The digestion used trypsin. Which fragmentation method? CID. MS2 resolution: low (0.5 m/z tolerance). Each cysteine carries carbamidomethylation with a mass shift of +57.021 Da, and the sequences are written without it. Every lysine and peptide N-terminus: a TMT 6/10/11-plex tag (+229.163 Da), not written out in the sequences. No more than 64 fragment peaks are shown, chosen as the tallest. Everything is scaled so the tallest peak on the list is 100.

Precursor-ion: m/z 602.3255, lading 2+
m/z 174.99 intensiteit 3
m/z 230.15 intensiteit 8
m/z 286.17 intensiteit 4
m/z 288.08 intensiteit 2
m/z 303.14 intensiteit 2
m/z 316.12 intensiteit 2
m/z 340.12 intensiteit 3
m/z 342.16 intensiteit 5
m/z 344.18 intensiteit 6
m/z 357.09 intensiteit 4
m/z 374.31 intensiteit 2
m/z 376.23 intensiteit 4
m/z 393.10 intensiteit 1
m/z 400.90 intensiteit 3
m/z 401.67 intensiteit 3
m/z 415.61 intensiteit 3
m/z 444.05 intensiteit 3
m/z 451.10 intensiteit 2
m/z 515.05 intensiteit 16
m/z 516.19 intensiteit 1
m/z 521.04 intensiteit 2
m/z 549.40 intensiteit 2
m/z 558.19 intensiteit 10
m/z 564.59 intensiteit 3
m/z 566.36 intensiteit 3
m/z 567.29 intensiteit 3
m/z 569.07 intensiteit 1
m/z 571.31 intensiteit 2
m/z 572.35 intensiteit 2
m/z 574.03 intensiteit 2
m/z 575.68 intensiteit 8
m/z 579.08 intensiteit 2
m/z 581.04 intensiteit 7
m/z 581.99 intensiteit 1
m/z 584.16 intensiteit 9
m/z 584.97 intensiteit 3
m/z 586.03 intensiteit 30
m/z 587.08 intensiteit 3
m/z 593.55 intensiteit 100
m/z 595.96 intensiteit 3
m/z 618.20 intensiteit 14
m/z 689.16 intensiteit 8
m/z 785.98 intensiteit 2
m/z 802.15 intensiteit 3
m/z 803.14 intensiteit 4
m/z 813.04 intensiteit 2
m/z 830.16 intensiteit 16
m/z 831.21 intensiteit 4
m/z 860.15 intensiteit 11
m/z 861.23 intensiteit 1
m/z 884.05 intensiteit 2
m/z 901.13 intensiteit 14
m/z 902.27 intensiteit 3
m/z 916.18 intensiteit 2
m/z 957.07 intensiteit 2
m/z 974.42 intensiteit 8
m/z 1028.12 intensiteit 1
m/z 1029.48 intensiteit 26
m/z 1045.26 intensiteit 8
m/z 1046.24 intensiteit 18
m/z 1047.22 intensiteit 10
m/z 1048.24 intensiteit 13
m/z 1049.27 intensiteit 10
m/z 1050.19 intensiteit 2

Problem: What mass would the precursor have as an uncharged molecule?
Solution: Subtract 1.00728 from the m/z and multiply the result by 2: 1202.636 Da.

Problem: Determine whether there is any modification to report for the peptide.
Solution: No, none.

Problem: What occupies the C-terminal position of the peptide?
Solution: Arginine (R)

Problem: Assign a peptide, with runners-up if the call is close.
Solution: NGNAPFAQR [secure]

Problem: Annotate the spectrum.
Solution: y1 = 174.99; a1 = 316.12; b1 = 344.18; y3-NH3 = 357.09; b2 = 400.90; b3 = 515.05; b3 isotope = 516.19; b4 = 586.03; b4 isotope = 587.08; prec-H2O++ = 593.55; y5 = 618.20; y6 = 689.16; y7 = 803.14; b6 = 830.16; b6 isotope = 831.21; y8 = 860.15; y8 isotope = 861.23; b7 = 901.13; b7 isotope = 902.27; b8 = 1029.48

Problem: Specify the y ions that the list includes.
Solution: y1, y5, y6, y7 and y8.

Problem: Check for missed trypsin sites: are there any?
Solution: None were missed.

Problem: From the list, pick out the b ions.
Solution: b1, b2, b3, b4, b6, b7 and b8.

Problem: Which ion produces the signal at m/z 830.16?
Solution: m/z 830.16: b6, the first 6 residues (NGNAPF), charge 1+.